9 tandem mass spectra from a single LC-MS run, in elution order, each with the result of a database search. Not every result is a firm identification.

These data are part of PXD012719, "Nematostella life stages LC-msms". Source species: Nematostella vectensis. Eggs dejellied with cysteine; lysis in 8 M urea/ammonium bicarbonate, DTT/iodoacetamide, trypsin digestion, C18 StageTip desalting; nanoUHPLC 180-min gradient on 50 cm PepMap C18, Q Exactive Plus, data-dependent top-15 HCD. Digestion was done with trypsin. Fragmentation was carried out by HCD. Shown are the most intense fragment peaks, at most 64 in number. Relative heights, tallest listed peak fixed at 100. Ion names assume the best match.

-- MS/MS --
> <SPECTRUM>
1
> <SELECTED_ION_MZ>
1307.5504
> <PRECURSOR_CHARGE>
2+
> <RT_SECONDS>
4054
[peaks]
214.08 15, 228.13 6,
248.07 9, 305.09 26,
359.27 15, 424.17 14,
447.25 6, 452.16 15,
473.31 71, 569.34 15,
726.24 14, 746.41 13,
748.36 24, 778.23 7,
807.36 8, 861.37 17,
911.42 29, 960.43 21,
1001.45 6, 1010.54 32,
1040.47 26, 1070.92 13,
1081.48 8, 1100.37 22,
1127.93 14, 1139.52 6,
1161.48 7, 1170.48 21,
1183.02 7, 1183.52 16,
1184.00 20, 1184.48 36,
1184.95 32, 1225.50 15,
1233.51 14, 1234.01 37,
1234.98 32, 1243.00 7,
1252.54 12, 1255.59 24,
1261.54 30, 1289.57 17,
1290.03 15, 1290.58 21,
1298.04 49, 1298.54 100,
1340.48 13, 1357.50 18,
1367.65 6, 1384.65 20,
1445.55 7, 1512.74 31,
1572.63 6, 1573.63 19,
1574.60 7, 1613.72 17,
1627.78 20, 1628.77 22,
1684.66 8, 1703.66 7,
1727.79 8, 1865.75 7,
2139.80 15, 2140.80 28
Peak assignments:
mz,ion
359.27,y3
473.31,y4
748.36,y6
911.42,y7
1040.47,y8
1255.59,y10
1384.65,y11
1512.74,y12
1627.78,y13
1183.02,y19++
248.07,b2
305.09,b3
452.16,b4
726.24,b6
1100.37,b9
1357.50,b11
1572.63,b13
2139.80,b17
1233.51,b20++
1340.48,b11-NH3
1684.66,b14-NH3
424.17,a4
1298.04,parent-NH3++
1183.52,y19++ isotope
1234.01,b20++ isotope
1298.54,parent-NH3++ isotope
1573.63,b13 isotope
1628.77,y13 isotope
2140.80,b17 isotope
Best match: SC[+57.0215]GFC[+57.0215]NC[+57.0215]VDKESKEYC[+57.0215]DNLVK as its M+2 isotope (99%)

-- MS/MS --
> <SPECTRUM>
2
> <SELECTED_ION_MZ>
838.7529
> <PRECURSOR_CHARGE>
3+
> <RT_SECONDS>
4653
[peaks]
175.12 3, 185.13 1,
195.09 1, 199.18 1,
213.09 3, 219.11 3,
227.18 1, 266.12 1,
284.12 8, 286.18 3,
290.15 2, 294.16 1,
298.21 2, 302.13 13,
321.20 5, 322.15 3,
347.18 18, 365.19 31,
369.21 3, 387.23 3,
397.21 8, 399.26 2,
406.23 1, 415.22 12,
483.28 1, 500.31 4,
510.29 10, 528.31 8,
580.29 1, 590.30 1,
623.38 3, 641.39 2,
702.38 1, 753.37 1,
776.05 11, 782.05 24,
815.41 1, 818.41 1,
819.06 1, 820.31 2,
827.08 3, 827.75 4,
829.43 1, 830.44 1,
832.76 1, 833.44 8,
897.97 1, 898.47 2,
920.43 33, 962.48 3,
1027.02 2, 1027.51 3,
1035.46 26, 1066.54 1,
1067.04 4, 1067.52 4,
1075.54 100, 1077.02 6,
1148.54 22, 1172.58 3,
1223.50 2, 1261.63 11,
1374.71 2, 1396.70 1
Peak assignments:
mz,ion
175.12,y1
702.38,y6
830.44,y7
1396.70,y12
833.44,y14++
897.97,y15++
962.48,y16++
1027.02,y17++
1075.54,y18++
1172.58,y19++
782.05,y19+++
365.19,b3
1066.54,y18-H2O++
1067.04,y18-NH3++
347.18,b3-H2O
832.76,parent-H2O+++
219.11,internal FA
294.16,internal VH[+57.0215]
898.47,y15++ isotope
1027.51,y17++ isotope
Best match: AVH[+57.0215]PEEELRGFAQYQQGIQTR (85%); alternatively [+57.0215]-AVHPEEELRGFAQYQQGIQTR (5%)
The site of the modification is ambiguous.

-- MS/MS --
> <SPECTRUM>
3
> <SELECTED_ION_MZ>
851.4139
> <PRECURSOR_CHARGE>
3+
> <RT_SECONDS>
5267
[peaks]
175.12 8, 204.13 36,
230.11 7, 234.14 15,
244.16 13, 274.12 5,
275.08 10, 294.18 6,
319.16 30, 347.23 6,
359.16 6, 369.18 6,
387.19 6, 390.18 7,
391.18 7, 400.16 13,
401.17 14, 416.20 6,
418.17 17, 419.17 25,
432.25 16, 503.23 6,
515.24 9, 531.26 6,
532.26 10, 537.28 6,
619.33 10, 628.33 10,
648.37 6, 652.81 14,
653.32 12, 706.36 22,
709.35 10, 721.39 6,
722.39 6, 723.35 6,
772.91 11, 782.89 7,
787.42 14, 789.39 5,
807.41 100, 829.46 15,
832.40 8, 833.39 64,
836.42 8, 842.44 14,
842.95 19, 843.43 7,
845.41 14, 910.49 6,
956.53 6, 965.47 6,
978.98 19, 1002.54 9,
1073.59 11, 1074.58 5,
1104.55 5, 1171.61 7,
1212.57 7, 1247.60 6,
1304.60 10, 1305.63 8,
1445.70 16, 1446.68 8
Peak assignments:
mz,ion
294.18,y2
537.28,y4
1104.55,b11
531.26,y9-NH3++
845.41,parent-NH3+++
Best match: KDGSSSTITLNHTMNDAQIGWFK as its M+1 isotope (45%); alternatively KDGSSSTITLNHTMNDAQ[+0.9840]IGWFK (5%); alternatively none of these (50%)
A deamidated peptide is hard to tell from a heavier isotope of the unmodified one.

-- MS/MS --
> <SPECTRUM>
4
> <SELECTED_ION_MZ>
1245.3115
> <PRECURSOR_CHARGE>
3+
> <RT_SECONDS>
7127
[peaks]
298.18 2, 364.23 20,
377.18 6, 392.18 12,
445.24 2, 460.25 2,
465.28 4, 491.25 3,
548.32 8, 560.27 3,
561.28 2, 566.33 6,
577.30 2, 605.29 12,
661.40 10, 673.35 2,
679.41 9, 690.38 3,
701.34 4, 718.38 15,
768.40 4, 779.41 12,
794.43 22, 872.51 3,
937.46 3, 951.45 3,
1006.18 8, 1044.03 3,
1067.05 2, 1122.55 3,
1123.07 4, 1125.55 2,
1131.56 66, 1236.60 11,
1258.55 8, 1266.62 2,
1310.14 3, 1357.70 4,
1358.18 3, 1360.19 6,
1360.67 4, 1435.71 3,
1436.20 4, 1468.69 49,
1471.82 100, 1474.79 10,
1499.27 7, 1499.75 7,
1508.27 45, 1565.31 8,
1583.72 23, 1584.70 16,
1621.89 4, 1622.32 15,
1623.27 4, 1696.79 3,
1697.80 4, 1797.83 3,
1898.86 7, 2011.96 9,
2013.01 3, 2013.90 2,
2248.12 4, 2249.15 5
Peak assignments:
mz,ion
937.46,y8
2248.12,y21
1236.60,y23++
1310.14,y24++
1508.27,y28++
392.18,b3
491.25,b4
605.29,b5
718.38,b6
560.27,y10-NH3++
1067.05,y20-H2O++
1499.27,y28-H2O++
1499.75,y28-NH3++
701.34,b6-NH3
690.38,a6
298.18,internal PTV
377.18,internal YVN
Best match: LDYVNIPTVVFSHPTIGTIGLTEEQAAQQYGKDK as its M+1 isotope (60%); alternatively none of these (40%)

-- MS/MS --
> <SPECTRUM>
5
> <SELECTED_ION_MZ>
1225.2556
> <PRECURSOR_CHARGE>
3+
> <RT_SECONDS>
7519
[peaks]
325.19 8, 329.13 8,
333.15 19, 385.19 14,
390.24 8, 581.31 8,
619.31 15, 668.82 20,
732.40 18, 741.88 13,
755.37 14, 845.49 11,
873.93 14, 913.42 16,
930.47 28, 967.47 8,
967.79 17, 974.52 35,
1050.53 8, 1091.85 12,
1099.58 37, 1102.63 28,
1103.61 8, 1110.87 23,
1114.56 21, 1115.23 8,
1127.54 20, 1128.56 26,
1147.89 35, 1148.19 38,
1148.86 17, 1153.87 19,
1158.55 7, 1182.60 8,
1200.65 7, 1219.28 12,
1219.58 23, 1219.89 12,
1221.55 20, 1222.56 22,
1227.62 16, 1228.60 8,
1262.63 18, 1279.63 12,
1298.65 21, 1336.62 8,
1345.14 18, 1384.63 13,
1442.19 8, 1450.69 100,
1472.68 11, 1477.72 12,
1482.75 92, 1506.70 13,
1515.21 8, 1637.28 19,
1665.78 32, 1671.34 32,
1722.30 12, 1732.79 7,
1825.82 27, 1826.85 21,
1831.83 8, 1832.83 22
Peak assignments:
mz,ion
619.31,y6
732.40,y7
845.49,y8
974.52,y9
1102.63,y10
1050.53,y18++
1158.55,y20++
1450.69,y25++
1515.21,y26++
1637.28,y28++
1665.78,y29++
1442.19,y25-NH3++
1506.70,y26-NH3++
325.19,b3-H2O
755.37,b7-H2O
967.47,b9-H2O
Best match: ITQGPFEPDMIQSEHC[+57.0215]IEDETIKEILAQSASR as its M+1 isotope (90%)

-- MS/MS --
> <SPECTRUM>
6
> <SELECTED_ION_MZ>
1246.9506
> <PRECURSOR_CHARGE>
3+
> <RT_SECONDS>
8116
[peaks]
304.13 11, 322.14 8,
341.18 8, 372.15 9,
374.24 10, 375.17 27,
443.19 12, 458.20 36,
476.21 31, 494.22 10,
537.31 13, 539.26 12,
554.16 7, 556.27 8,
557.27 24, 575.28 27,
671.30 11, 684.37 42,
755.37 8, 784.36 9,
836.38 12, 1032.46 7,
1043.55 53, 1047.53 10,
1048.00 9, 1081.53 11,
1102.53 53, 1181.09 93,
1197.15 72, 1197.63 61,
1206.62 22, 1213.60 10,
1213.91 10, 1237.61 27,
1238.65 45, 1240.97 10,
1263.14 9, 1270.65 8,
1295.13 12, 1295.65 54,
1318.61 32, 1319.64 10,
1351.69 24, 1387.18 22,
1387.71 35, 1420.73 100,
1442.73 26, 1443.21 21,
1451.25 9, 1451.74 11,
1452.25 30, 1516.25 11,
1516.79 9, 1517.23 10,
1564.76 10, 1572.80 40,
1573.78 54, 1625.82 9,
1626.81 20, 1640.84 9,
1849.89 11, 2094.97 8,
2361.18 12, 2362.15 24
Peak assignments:
mz,ion
374.24,y3
537.31,y4
684.37,y5
1043.55,y8
1206.62,y9
1625.82,y12
1849.89,y14
1047.53,y16++
2361.18,y19
1181.09,y19++
1237.61,y20++
1295.13,y21++
1351.69,y22++
1387.18,y23++
1451.25,y24++
1572.80,y26++
322.14,b3
494.22,b5
836.38,b8
1442.73,y24-NH3++
304.13,b3-H2O
375.17,b4-H2O
476.21,b5-H2O
575.28,b6-H2O
1626.81,b16-NH3
1048.00,b20-NH3++
443.19,internal NEQA
784.36,internal PYVFYN
Best match: SFSATVNEQAIDIPGLMISHQQYYPYVFYNIK as its M+2 isotope (99%)

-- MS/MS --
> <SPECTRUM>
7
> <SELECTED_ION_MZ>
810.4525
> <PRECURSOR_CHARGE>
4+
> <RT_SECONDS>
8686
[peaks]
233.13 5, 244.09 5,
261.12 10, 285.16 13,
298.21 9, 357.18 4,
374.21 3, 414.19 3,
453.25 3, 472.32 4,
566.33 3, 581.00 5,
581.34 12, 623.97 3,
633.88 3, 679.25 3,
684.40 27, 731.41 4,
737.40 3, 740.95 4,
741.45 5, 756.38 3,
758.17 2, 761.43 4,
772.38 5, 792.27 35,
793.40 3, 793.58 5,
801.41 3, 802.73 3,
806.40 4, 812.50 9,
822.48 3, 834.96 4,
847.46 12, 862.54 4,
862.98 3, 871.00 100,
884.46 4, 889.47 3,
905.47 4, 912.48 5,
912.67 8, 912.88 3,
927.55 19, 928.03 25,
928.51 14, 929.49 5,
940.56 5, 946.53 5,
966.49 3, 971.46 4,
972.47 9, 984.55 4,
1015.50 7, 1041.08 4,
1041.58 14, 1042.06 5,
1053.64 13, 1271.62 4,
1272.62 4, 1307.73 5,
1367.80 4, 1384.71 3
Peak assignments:
mz,ion
472.32,y4
684.40,y6
812.50,y7
940.56,y8
1053.64,y9
633.88,y11++
1367.80,y12
740.95,y13++
822.48,y14++
871.00,y15++
581.00,y15+++
927.55,y16++
285.16,b3
1271.62,b12
1384.71,b13
566.33,b6-H2O
233.13,internal PY-CO
244.09,internal EN
261.12,internal PY
298.21,internal LAL
357.18,internal ENI
374.21,internal IPY
581.34,y15+++ isotope
741.45,y13++ isotope
1272.62,b12 isotope
Best match: GQVLSVSVEEENIIPYITNVLQKPDLALR as its M+1 isotope (90%)

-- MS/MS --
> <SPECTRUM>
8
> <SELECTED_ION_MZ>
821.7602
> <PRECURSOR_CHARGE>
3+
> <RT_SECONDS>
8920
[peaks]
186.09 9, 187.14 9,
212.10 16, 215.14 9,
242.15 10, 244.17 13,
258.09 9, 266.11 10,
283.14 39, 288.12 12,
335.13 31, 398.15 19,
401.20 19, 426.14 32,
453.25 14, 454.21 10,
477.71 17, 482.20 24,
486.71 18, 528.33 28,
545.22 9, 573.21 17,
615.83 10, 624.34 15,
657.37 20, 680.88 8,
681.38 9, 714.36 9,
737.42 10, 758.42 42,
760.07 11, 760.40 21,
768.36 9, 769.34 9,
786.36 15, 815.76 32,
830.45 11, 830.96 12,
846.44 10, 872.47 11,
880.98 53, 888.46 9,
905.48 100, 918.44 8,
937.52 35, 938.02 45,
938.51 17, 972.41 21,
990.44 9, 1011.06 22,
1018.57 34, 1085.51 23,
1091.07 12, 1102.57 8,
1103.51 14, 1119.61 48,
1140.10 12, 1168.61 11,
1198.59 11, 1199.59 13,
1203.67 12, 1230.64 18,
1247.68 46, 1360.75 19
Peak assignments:
mz,ion
244.17,y2
528.33,y4
657.37,y5
758.42,y6
905.48,y7
453.25,y7++
1018.57,y8
1119.61,y9
1247.68,y10
624.34,y10++
1360.75,y11
680.88,y11++
737.42,y12++
830.45,y13++
880.98,y14++
937.52,y15++
1011.06,y16++
1091.07,y17++
760.07,y18+++
186.09,b2
283.14,b3
990.44,b8
1103.51,b9
888.46,y7-NH3
1230.64,y10-NH3
615.83,y10-NH3++
872.47,y14-NH3++
266.11,b3-NH3
426.14,b4-NH3
573.21,b5-NH3
786.36,b7-H2O
972.41,b8-H2O
1085.51,b9-H2O
1198.59,b10-H2O
1199.59,b10-NH3
815.76,parent-H2O+++
187.14,internal LT-CO
215.14,internal LT
242.15,internal IQ
258.09,internal PC[+57.0215]
288.12,internal TE[+57.0215]
401.20,internal LTE[+57.0215]
760.40,y18+++ isotope
830.96,y13++ isotope
938.02,y15++ isotope
Best match: QGPC[+57.0215]FLTE[+57.0215]LIQTIFTEQRPK (90%)

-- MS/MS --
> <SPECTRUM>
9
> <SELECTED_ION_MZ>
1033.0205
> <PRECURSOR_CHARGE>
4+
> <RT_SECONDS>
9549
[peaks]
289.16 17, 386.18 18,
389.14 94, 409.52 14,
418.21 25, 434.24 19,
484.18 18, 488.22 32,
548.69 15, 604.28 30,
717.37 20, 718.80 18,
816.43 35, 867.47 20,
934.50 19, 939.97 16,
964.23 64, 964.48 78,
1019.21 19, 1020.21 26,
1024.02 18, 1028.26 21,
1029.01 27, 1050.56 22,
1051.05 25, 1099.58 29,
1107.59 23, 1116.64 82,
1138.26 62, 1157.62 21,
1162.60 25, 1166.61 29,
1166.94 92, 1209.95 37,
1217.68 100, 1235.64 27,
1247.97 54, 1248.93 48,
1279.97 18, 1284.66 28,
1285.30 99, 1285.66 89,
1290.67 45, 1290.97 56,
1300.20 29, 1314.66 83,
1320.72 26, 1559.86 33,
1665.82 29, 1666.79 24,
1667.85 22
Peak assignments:
mz,ion
289.16,y2
418.21,y3
604.28,y4
717.37,y5
816.43,y6
1157.62,y9
1050.56,y17++
1235.64,y20++
1166.61,y29+++
1247.97,y31+++
1290.67,y32+++
386.18,b3
1162.60,y19-NH3++
484.18,b4-NH3
1028.26,parent-NH3++++
1166.94,y29+++ isotope
Best match: WAQDESDLQQQSLKEQLDQLQSGWKDLLVLWENR as its M+2 isotope (85%); alternatively none of these (15%)